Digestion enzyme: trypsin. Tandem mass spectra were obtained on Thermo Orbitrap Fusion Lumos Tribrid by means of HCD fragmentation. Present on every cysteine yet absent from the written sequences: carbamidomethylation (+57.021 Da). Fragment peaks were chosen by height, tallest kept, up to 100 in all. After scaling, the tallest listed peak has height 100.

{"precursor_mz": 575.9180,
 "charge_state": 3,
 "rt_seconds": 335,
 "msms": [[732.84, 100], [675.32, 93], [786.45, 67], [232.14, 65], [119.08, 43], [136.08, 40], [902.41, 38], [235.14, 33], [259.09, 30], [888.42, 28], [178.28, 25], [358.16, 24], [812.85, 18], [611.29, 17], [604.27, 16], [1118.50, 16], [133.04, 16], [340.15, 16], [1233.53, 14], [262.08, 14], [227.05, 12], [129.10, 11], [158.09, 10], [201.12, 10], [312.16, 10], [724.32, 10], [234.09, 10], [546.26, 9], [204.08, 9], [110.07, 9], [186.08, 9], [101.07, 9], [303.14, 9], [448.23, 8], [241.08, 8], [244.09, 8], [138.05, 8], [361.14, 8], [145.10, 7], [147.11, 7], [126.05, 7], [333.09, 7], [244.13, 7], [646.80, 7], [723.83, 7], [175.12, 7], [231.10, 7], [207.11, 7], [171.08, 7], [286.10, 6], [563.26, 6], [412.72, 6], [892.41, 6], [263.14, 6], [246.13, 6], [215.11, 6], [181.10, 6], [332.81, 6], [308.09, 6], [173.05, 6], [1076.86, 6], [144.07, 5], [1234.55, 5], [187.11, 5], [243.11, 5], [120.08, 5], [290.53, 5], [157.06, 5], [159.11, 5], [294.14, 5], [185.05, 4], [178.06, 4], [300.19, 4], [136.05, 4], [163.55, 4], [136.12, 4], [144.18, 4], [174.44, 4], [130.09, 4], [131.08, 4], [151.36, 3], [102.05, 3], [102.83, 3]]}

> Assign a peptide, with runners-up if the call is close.
TCDGAYRPVCAQDGR
Confidence: 99%

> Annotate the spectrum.
101.07 -> Q immonium; 133.04 -> C(cam) immonium; 136.08 -> Y immonium; 158.09 -> y(1)-NH3; 173.05 -> int. DG; 175.12 -> y(1); 215.11 -> y(2)-NH3; 232.14 -> y(2); 234.09 -> a(2); 244.09 -> int. QD; 262.08 -> b(2); 333.09 -> int. CDG; 448.23 -> int. GAYR; 546.26 -> y(5); 611.29 -> y(10)(2+); 646.80 -> y(11)(2+); 675.32 -> y(12)(2+); 723.83 -> y(13)-H2O(2+); 724.32 -> y(13)-NH3(2+); 732.84 -> y(13)(2+); 812.85 -> y(14)(2+); 902.41 -> y(8)

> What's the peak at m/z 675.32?
The identity of the m/z 675.32 peak is y(12)(2+): the last 12 residues (GAYRPVCAQDGR), charge 2+.

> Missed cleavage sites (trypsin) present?
Zero.